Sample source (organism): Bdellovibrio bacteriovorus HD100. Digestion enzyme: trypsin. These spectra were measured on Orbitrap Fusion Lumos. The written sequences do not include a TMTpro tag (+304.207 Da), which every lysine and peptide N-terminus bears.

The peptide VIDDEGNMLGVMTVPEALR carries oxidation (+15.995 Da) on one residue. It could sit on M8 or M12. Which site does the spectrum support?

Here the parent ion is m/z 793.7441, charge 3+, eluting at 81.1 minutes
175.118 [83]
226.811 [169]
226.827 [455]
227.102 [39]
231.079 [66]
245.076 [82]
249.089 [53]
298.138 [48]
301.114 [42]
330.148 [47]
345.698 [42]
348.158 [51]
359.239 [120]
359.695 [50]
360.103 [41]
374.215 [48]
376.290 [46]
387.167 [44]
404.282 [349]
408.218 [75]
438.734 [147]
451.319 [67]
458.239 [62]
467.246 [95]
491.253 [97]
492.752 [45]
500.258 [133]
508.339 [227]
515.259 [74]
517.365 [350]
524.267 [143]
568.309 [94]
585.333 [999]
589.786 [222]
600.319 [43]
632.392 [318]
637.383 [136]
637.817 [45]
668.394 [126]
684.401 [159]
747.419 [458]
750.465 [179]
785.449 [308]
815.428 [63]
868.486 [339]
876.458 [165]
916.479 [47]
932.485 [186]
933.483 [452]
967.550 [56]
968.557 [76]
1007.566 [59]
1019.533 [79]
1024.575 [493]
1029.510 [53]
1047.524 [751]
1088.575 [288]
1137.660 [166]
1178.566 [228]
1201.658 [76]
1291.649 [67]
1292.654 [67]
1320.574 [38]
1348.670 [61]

Ion(s) y8 at 932.485, y10 at 1088.575 and b8 at 1178.566: match for M12, no match for M8. The modification is located at M12, i.e. VIDDEGNMLGVM(ox)TVPEALR.

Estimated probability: 99%
Matched peaks: 175.118 y1 | 227.102 PE internal | 231.079 M(ox)T-H2O internal | 245.076 DE internal | 249.089 M(ox)T internal | 298.138 PEA internal | 301.114 EGN internal | 330.148 VM(ox)T-H2O internal | 348.158 VM(ox)T internal | 359.239 y3 | 360.103 DDE internal | 376.290 a1 | 404.282 b1 | 517.365 b2 | 568.309 y5-NH3 | 585.333 y5 | 632.392 b3 | 684.401 y6 | 747.419 b4 | 785.449 y7 | 868.486 y8-CH4SO | 876.458 b5 | 932.485 y8 | 933.483 b6 | 967.550 y9-CH4SO | 1019.533 a7 | 1024.575 y10-CH4SO | 1029.510 b7-H2O | 1047.524 b7 | 1088.575 y10 | 1137.660 y11-CH4SO | 1178.566 b8 | 1201.658 y11 | 1291.649 b9 | 1292.654 b9 iso1 | 1348.670 b10
Probably mixed in: SLYM(ox)TTVTADNILEGK (3+, m/z 794.10): 451.319 y1 | 508.339 y2 | 637.383 y3 | 668.394 b3 | 750.465 y4 | 815.428 b4 | 916.479 b5